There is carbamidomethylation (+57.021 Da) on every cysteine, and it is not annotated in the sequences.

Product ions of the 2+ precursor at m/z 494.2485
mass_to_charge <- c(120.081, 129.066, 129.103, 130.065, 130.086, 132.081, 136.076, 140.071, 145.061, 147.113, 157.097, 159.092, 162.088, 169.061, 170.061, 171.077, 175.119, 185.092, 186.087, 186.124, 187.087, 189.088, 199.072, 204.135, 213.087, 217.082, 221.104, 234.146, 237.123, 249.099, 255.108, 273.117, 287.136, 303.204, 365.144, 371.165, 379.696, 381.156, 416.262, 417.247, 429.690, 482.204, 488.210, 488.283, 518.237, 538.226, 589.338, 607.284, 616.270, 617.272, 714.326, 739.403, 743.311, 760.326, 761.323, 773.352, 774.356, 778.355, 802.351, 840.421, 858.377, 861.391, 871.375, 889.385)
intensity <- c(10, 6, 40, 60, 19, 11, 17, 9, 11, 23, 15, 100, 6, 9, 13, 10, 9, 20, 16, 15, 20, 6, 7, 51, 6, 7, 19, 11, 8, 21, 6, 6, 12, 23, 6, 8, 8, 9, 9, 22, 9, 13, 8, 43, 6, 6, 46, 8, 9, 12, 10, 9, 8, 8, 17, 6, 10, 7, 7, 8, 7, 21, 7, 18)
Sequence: [Glu->pyro-Glu]-ETWTANVGK
Conf.: 70%
Fragment matches:
ion	m/z
y1	147.113
y2	204.135
y3	303.204
y4	417.247
y5	488.283
b2	213.087
y1-H2O	129.103
y1-NH3	130.086
y2-H2O	186.124
y7-NH3²⁺	379.696
b3-H2O	381.156
b4-H2O	482.204
a2	185.092
int(TAN)	287.136
imm(W)	159.092

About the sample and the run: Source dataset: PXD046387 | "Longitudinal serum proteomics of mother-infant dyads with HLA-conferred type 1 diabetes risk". Taxon: Homo sapiens. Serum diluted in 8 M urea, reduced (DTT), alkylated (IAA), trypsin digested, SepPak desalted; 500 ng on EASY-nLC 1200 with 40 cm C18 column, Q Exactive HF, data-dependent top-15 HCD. Recorded for this sample: material: serum; clinical group: HLA-conferred type 1 diabetes risk; time: time of delivery. Proteins were subjected to digestion with trypsin. Note that the data were acquired on Q Exactive HF with HCD fragmentation.